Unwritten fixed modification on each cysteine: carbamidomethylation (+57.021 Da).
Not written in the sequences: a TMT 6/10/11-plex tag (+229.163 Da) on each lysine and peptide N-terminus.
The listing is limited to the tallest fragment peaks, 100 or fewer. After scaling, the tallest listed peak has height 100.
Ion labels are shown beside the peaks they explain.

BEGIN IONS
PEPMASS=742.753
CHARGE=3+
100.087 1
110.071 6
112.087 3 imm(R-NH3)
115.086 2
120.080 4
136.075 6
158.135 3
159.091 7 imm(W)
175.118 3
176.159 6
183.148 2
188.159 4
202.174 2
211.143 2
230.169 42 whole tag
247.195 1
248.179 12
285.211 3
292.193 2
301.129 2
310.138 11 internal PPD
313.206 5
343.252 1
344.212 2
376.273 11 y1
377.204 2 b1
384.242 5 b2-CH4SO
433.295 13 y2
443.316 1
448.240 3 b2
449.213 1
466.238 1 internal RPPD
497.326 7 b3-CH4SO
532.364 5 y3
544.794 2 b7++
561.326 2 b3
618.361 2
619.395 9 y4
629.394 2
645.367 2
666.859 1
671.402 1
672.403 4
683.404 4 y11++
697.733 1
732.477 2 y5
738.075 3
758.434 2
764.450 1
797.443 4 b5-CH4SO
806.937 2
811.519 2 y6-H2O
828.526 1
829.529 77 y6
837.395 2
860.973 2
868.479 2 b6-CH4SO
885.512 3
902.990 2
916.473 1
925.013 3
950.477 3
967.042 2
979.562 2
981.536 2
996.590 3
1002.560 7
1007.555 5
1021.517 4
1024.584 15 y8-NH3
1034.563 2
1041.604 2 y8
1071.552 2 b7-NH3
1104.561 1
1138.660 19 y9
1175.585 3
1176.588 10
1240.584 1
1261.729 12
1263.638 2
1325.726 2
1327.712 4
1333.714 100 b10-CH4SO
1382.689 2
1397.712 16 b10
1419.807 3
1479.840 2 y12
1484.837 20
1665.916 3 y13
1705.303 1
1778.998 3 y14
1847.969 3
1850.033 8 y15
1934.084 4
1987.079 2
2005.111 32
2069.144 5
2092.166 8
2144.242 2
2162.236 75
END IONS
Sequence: M[+15.9949]ALWNARPPDPLSVGK
Conf.: very strong
Mods: oxidation on M1
Elemental formula: C95[13C]8H166N24[15N]2O26S
Precursor neutral mass: 2225.237 Da

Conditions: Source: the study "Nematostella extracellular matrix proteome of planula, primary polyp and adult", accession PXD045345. Species sampled: Nematostella vectensis. Conditions of this sample: material: decellularized mesoglea (extracellular matrix). enzyme=trypsin. Spectra were acquired on Q Exactive.